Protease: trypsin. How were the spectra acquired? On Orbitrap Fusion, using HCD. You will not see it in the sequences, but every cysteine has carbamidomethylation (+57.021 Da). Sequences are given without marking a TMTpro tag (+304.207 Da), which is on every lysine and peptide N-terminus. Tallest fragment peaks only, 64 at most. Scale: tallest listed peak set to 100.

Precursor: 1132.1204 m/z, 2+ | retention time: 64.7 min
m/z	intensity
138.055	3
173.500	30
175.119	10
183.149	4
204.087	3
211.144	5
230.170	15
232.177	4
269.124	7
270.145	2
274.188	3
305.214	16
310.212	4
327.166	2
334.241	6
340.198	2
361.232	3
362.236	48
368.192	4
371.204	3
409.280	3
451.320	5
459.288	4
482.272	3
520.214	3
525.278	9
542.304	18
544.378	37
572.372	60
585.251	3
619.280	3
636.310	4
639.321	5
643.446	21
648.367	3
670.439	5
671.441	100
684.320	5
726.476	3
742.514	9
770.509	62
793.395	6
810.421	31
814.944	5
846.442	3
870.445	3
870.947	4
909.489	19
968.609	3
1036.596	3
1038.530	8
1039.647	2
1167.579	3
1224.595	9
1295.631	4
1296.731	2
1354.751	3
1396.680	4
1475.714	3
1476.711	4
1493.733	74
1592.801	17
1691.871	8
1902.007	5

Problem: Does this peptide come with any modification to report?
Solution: No modification to report.

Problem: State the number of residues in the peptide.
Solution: 20 residues.

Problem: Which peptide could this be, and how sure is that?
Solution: GPIVVPTAGEEVPGNPGNVR (99%)

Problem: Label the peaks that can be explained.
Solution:
175.12 → y1
183.15 → int. PI-CO
211.14 → int. PI
269.12 → int. PGN
270.15 → int. PTA
274.19 → y2
305.21 → intact tag
310.21 → int. PIV
327.17 → int. PTAG
334.24 → a1
362.24 → b1
368.19 → int. VPGN
371.20 → y3-NH3
409.28 → int. PIVV
459.29 → b2
525.28 → y5-NH3
542.30 → y5
544.38 → a3
572.37 → b3
585.25 → int. PTAGEE
639.32 → y6-NH3
643.45 → a4
671.44 → b4
742.51 → a5
770.51 → b5
793.40 → y8-NH3
810.42 → y8
846.44 → y17^2+
909.49 → y9
968.61 → b7
1038.53 → y10
1039.65 → b8
1167.58 → y11
1224.60 → y12
1295.63 → y13
1354.75 → b11
1396.68 → y14
1475.71 → y15-H2O
1476.71 → y15-NH3
1493.73 → y15
1592.80 → y16
1691.87 → y17
1902.01 → y19

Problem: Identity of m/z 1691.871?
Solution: m/z 1691.871, ion y17, the last 17 residues (VVPTAGEEVPGNPGNVR), charge 1+.

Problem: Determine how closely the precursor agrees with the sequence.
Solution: The m/z should be 1132.1219 in theory, so the error is -1.3 ppm.

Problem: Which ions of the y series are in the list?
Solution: y1, y2, y5, y8, y9, y10, y11, y12, y13, y14, y15, y16, y17 and y19.